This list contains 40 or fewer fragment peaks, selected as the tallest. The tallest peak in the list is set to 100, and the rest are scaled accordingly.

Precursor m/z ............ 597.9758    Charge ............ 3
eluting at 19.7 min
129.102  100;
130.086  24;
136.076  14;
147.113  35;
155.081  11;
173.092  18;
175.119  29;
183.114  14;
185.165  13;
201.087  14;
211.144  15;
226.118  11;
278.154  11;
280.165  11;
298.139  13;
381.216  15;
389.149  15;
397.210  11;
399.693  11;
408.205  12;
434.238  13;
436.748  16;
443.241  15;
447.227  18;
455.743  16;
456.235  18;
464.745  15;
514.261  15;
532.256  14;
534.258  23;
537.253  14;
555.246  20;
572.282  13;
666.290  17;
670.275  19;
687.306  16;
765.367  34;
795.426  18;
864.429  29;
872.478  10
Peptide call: [+43.0058]-KREDDKLVVEC[+57.0215]VMK
ID confidence: 99%
Modified residues: carbamylation on the N-terminus and carbamidomethylation on C11 | Molecular formula: C74H130N22O25S2 | Error: +2.1 ppm | Explained intensity: 56% | Precursor neutral mass: 1790.906 Da | Residues whose order the peaks leave open: K1-D4, C11-V12
What each peak is: {"129.102": "y1-H2O", "130.086": "y1-NH3", "147.113": "y1", "278.154": "y2", "389.149": "internal-VEC[+57.0215]", "399.693": "b6-NH3^2", "408.205": "b6^2", "455.743": "b7-H2O^2", "456.235": "b7-NH3^2", "464.745": "b7^2", "537.253": "y4", "555.246": "b4-NH3", "572.282": "b4", "666.290": "y5", "670.275": "b5-NH3", "687.306": "b5", "765.367": "y6", "864.429": "y7"}

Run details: The analysed material came from Homo sapiens. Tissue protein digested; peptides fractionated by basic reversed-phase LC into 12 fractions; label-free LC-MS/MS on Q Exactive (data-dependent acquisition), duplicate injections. The sample: material: lung tissue; clinical group: lung squamous cell carcinoma tumor; method: label-free LC-MS/MS, Q Exactive, basic reversed-phase fractionation; fraction: bRPLC fraction 08. Cleavage enzyme: trypsin. How were the ions fragmented? By HCD.